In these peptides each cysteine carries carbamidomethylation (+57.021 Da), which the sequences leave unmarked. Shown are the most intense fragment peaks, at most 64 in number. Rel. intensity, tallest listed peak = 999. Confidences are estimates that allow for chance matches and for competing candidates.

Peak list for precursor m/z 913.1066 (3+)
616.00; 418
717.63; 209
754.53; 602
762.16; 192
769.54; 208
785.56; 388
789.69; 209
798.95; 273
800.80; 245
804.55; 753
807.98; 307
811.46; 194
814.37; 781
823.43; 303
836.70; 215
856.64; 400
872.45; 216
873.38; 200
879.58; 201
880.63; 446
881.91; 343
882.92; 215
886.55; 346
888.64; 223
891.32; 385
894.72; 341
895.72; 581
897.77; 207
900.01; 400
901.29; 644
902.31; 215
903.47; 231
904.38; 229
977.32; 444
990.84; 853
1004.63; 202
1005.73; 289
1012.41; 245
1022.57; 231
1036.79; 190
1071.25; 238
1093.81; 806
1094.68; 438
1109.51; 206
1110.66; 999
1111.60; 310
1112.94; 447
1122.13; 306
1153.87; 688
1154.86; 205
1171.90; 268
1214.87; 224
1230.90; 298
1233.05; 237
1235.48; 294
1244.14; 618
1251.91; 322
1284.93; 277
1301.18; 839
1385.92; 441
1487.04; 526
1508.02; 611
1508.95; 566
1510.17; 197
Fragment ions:
ion	m/z
y9	1110.66
b10	1093.81
y13	1508.02
y13++	754.53
y13 isotope	1508.95
b18++	977.32
b10 isotope	1094.68
b11++	616.00
y6	785.56
y9 isotope	1111.60
b11	1230.90
y19++ or b20++	1071.25
b22++	1214.87
y15++	879.58
Best candidate: HNDETNVVAIHPSNVPLDGMTWYK
ID confidence: 90%
Elemental formula: C121H181N33O38S
Calculated mass: 2736.2966 Da
Precursor error: +0.5 ppm
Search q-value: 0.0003
Measured neutral mass: 2736.298 Da
Residues the ladder does not order: H1-A9, P12-V15, P16-D18, G19-W22, Y23-K24

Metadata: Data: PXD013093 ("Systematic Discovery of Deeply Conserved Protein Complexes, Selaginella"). Sample source (organism): Selaginella moellendorffii. Conditions of this sample: run type: fraction series; material: green tissue; extract: native protein extract, size exclusion chromatography; fraction: SEC fraction 30. Proteins were digested with trypsin. MS/MS acquired on Orbitrap Fusion Lumos. Expect fragment mass errors of up to 0.5 m/z.